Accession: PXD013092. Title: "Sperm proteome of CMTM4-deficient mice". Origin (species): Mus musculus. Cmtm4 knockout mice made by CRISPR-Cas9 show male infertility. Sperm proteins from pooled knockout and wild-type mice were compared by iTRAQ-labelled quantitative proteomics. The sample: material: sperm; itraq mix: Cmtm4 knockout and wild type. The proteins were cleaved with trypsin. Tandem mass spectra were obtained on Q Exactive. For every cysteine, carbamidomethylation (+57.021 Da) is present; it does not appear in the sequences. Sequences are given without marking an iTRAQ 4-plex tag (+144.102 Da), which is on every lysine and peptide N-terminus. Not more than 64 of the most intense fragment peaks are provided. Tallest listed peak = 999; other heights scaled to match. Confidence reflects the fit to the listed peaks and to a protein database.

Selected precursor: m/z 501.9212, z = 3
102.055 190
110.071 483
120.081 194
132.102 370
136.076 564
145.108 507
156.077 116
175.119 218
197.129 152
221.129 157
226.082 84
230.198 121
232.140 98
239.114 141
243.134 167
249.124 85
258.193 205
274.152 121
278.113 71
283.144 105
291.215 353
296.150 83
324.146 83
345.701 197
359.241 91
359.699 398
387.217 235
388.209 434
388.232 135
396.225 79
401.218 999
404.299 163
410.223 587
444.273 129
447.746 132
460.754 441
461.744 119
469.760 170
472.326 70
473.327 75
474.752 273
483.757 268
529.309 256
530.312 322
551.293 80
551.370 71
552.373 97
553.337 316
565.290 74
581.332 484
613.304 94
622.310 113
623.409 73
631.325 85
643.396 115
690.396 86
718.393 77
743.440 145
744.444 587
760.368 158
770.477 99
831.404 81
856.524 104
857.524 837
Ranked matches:
1) IWHHTFYNEL (confidence 99%)
Molecular formula: C70[13C]3H98N17[15N]O17; Error: -0.7 ppm; Bond coverage: 9 of 9; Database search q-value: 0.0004; Order not shown by the fragments: none
What each peak is: {"102.06": "E immonium", "110.07": "H immonium", "120.08": "F immonium", "132.10": "y1", "136.08": "Y immonium", "145.11": "cleaved tag", "221.13": "TF-CO internal", "230.20": "a1", "239.11": "HT internal", "243.13": "y2-H2O", "249.12": "TF internal", "258.19": "b1", "278.11": "YN internal", "296.15": "WH-CO internal", "324.15": "WH internal", "359.70": "b4++", "401.22": "b5-H2O++", "410.22": "b5++", "444.27": "b2", "474.75": "b6-H2O++", "483.76": "b6++", "553.34": "a3", "565.29": "b7++", "581.33": "b3", "613.30": "b8-H2O++", "622.31": "b8++", "690.40": "a4", "718.39": "b4"}